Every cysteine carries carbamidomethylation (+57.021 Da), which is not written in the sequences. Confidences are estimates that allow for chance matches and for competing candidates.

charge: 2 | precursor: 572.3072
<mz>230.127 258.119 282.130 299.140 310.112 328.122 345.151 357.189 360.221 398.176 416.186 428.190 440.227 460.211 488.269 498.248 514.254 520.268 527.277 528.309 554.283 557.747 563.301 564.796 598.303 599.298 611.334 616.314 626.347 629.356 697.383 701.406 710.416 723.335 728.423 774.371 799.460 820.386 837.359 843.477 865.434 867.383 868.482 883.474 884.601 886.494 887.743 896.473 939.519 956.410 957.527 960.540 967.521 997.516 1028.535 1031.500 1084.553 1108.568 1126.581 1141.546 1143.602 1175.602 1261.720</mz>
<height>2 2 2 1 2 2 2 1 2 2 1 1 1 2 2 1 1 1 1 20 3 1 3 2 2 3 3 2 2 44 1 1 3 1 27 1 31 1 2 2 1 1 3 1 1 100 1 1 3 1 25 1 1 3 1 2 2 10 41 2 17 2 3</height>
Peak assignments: 886.494 [y10] | 629.356 [y7] | 799.460 [y9] | 728.423 [y8] | 957.527 [y11] | 528.309 [y6] | 1143.602 [p] | 868.482 [y10-18] | 563.301 [p-18(2+)] | 710.416 [y8-18] | 997.516 [b11] | 939.519 [y11-18] | 611.334 [y7-18] | 345.151 [b3] | 258.119 [b2] | 398.176 [b4-18] | 616.314 [b6] | 598.303 [b6-18] | 360.221 [y4] | 230.127 [a2] | 883.474 [b9] | 865.434 [b9-18] | 416.186 [b4]
Sequences that fit:
1) WASAVTPAVGGK (confidence 0.99)
Modified residues: none | Monoisotopic mass: 1142.6084 Da | Protein: Alanine--tRNA ligase (ALA1, A0A9W4U9F2) | Organism: Periconia digitata | Observed mass: 1142.600 Da | Residues whose order the peaks leave open: P7-A8

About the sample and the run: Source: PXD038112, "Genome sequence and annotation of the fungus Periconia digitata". Taxon: Periconia digitata. Sample conditions: strain: Y3 (CNCM I-4278); material: mycelium. The digesting enzyme was trypsin. Instrument for these spectra: timsTOF Pro.